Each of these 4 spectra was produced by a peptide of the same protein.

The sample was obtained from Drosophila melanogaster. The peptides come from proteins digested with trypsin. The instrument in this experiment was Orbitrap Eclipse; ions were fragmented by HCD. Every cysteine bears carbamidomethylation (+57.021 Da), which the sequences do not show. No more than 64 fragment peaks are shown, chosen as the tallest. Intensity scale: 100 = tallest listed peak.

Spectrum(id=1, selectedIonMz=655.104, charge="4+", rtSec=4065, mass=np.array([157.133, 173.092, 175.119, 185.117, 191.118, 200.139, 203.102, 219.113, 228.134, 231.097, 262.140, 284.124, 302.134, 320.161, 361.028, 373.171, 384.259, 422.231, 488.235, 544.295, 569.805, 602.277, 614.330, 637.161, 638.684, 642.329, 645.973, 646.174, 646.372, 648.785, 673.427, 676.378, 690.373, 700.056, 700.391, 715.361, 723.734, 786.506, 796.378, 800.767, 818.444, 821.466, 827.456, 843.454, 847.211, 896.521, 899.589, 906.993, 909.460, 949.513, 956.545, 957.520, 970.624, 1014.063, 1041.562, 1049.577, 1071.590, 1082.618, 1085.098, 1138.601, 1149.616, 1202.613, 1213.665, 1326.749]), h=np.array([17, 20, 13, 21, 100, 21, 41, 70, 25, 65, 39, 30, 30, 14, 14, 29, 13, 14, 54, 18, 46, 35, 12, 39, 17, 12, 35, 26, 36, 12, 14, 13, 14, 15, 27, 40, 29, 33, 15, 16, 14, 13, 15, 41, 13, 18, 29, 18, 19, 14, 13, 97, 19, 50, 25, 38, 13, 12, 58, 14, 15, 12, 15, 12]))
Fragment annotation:
- 173.092: AT internal
- 191.118: a2
- 203.102: TE-CO internal
- 219.113: b2
- 231.097: TE internal
- 262.140: y2
- 284.124: ATE-H2O internal
- 302.134: ATE internal
- 320.161: b3
- 373.171: y3-H2O
- 422.231: y7^2
- 488.235: y4
- 544.295: y9^2
- 602.277: y5
- 638.684: y16^3
- 676.378: y17^3
- 700.056: y18^3
- 700.391: y18^3+i
- 715.361: y6
- 723.734: y19^3
- 843.454: y7
- 906.993: y15^2
- 956.545: y8
- 957.520: y16^2
- 1014.063: y17^2
- 1049.577: y18^2
- 1085.098: y19^2
- 1149.616: y20^2
- 1202.613: y10
Potential peptides:
1. FATEAAITILRIDDMIKLNPEDK	0.99
Another precursor seems to contribute: GLGLAIIAGSVLVK [z=2] - b3 228.134, y7 673.427, y8 786.506, y9 899.589, y10 970.624

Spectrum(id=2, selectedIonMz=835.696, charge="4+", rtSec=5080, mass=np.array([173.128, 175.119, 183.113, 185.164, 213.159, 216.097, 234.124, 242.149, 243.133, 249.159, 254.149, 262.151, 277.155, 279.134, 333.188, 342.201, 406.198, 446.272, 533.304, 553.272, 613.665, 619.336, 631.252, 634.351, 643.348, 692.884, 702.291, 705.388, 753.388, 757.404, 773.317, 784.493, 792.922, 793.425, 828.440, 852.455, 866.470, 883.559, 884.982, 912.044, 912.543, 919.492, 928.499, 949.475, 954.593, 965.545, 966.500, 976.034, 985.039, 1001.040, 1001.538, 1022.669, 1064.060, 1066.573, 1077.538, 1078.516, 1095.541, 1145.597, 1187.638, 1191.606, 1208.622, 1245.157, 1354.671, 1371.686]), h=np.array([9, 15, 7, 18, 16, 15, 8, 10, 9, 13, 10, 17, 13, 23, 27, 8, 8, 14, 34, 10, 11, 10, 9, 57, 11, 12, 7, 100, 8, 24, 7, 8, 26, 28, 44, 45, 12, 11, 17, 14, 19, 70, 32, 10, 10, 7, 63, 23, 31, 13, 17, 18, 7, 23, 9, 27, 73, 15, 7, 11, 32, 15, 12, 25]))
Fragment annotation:
- 175.119: y1
- 185.164: a2
- 213.159: b2
- 243.133: LE internal
- 249.159: IY-CO internal
- 262.151: y2
- 277.155: IY internal
- 333.188: y3
- 342.201: b3
- 406.198: YLE internal
- 446.272: y4
- 533.304: y5
- 619.336: b19^3
- 634.351: y6
- 643.348: b13^2
- 692.884: b14^2
- 705.388: y7
- 757.404: b15^2
- 784.493: b7
- 792.922: b16^2
- 793.425: b16^2+i
- 828.440: b17^2
- 852.455: y8
- 883.559: b8
- 884.982: b18^2
- 919.492: b19-H2O^2
- 928.499: b19^2
- 949.475: y9-NH3
- 954.593: b9
- 966.500: y9
- 976.034: b20-H2O^2
- 985.039: b20^2
- 1066.573: b21^2
- 1077.538: y10-H2O
- 1078.516: y10-NH3
- 1095.541: y10
- 1187.638: b23^2
- 1191.606: y11-NH3
- 1208.622: y11
- 1354.671: y12-NH3
- 1371.686: y12
Potential peptides:
1. VLESKKVVAGGGCVEAALSIYLENFATSLASR	0.99

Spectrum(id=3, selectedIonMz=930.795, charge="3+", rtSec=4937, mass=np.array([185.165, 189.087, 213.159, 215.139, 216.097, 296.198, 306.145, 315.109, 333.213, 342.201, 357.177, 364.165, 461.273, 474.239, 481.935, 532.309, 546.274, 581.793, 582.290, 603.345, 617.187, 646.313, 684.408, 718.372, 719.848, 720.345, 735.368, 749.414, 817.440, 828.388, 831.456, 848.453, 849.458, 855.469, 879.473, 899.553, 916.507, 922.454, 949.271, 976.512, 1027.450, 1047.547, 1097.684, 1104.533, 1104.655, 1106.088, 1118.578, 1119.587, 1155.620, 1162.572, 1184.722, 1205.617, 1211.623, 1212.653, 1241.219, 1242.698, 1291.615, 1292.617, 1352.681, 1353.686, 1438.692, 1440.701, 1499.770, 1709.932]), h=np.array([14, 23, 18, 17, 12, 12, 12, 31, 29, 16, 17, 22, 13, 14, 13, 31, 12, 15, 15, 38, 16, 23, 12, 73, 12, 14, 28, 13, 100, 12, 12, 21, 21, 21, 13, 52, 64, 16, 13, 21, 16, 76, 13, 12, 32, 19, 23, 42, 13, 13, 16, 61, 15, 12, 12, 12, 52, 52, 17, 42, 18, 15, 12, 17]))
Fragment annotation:
- 189.087: b2
- 216.097: QS internal
- 306.145: FSA internal
- 333.213: y3
- 357.177: IGAD internal
- 461.273: y4
- 532.309: y5
- 546.274: b11^2
- 581.793: b12^2
- 582.290: b12^2+i
- 603.345: y6
- 646.313: b13^2
- 718.372: y7
- 719.848: b14^2
- 720.345: b14^2+i
- 735.368: b7
- 817.440: y8
- 828.388: b16-NH3^2
- 848.453: b8
- 849.458: b8+i
- 916.507: y9
- 976.512: b10
- 1047.547: y10
- 1118.578: y11
- 1162.572: b12
- 1205.617: y12
- 1291.615: b13
- 1292.617: b13+i
- 1352.681: y13
- 1438.692: b14
- 1499.770: y14
Potential peptides:
1. TSMSSKIIGADAEFFSAMVVDAAQSVK	0.99

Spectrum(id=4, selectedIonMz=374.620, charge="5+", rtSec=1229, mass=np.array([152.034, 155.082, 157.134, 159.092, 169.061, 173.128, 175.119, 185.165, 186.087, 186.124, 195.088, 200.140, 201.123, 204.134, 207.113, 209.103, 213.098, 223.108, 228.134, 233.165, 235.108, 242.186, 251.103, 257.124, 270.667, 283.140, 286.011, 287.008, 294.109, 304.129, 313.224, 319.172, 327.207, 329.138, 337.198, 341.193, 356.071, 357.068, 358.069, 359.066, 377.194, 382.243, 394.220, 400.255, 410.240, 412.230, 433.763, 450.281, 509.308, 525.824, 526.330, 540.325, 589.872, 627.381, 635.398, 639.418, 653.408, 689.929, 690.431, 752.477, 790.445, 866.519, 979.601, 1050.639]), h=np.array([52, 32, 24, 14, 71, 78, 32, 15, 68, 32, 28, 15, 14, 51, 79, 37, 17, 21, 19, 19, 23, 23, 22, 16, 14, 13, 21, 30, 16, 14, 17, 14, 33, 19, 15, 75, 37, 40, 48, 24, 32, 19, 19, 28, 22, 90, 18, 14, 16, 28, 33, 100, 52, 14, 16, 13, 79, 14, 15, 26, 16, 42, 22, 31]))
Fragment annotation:
- 169.061: b2-NH3
- 173.128: SI-CO internal
- 186.087: b2
- 186.124: y2-H2O
- 195.088: HG internal
- 200.140: KA internal
- 201.123: SI internal
- 204.134: y2
- 207.113: AY-CO internal
- 209.103: AH internal
- 223.108: YS-CO internal
- 228.134: IN internal
- 235.108: AY internal
- 242.186: IK internal
- 251.103: YS internal
- 257.124: b3
- 270.667: y5^2
- 313.224: IKA internal
- 327.207: y6^2
- 337.198: KAH internal
- 341.193: y3
- 394.220: y4-H2O
- 400.255: SIKA internal
- 412.230: y4
- 433.763: y8^2
- 450.281: LKAH internal
- 525.824: y10^2
- 526.330: y10^2+i
- 540.325: y5
- 589.872: y11^2
- 653.408: y6
- 689.929: y13^2
- 690.431: y13^2+i
- 752.477: y7
- 866.519: y8
- 979.601: y9
- 1050.639: y10
Potential peptides:
1. GQAAYSIKAINVLKAHGK	0.99

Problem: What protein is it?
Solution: T-complex protein 1 subunit alpha (CCT1, P12613).

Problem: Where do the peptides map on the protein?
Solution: TSMSSKIIGADAEFFSAMVVDAAQSVK (157-183), GQAAYSIKAINVLKAHGK (189-206), VLESKKVVAGGGCVEAALSIYLENFATSLASR (405-436), FATEAAITILRIDDMIKLNPEDK (519-541).

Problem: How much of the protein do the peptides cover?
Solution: Coverage by residue: 100 of 557 (18%).